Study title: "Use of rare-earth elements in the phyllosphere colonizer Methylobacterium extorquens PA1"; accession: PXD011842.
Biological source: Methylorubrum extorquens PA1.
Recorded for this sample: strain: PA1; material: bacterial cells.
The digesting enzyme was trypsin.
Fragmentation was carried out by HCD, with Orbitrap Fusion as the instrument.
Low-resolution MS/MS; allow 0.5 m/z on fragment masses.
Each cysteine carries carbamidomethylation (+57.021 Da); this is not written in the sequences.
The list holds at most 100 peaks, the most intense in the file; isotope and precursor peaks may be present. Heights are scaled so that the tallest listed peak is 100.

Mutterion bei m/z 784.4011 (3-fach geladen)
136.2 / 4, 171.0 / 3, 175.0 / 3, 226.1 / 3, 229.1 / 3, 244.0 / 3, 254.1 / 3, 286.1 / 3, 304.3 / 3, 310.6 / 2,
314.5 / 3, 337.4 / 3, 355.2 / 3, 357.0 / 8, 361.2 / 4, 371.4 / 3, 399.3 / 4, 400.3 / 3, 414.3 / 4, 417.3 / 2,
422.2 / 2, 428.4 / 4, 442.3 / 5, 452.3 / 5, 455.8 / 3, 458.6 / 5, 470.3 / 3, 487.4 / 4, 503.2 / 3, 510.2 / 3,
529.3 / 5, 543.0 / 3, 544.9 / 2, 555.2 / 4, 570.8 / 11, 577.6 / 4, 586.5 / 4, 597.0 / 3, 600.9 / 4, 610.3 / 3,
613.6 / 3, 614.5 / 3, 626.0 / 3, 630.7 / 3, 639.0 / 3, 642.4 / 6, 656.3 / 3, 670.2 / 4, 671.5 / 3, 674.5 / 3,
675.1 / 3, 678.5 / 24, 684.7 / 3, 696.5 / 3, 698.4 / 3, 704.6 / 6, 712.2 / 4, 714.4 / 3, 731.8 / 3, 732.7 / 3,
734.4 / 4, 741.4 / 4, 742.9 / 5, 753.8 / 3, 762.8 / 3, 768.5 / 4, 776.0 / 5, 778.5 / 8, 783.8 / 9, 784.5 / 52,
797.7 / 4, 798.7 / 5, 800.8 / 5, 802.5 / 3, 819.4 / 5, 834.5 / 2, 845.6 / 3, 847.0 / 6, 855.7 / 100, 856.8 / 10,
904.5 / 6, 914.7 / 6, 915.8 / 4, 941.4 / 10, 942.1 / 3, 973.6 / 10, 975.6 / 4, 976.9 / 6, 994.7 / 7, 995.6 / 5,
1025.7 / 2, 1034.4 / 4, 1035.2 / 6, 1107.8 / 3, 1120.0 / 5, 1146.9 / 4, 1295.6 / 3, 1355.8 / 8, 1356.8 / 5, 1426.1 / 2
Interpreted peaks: 175.0 (y1) | 361.2 (y3) | 845.6 (y8) | 973.6 (y10) | 1355.8 (y14) | 678.5 (y14²⁺) | 855.7 (y17²⁺) | 570.8 (y17³⁺) | 941.4 (y19²⁺) | 399.3 (b4) | 470.3 (b5) | 642.4 (b7) | 1356.8 (y14 iso1)
Proposed sequence: IGLDAGDPQEPEGVGAGDKAIVSR 99%
Modifications: none | Chemical formula: C99H163N29O37 | Monoisotopic mass: 2350.1765 Da | From protein: Xanthine dehydrogenase family protein molybdopterin-binding subunit (KEC54_15770, A0AAX3W970) | Order not shown by the fragments: I1-D4, G6-D7, P8-E10, P11-V14, G15-A16, G17-I21, V22-S23